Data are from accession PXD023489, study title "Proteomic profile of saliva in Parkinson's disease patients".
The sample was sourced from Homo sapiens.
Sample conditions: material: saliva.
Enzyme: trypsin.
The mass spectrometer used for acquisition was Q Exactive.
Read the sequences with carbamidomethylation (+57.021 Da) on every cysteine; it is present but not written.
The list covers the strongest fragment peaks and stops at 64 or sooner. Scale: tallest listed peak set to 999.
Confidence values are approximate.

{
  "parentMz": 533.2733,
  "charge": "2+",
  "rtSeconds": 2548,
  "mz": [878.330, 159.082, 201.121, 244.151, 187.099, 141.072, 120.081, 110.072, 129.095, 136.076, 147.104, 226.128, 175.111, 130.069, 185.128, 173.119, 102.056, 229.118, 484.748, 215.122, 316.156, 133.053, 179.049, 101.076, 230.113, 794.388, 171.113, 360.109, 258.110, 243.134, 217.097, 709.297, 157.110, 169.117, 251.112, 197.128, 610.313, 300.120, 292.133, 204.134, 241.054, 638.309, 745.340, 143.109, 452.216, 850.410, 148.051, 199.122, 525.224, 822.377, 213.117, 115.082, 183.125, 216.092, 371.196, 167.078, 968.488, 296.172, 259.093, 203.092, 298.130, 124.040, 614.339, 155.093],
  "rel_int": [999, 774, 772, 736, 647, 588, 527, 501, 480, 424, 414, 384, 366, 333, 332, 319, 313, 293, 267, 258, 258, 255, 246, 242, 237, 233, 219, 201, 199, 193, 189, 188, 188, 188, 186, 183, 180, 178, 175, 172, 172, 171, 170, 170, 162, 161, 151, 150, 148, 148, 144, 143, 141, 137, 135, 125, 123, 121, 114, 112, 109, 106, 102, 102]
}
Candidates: no confident match
Neutral mass: 1064.532 Da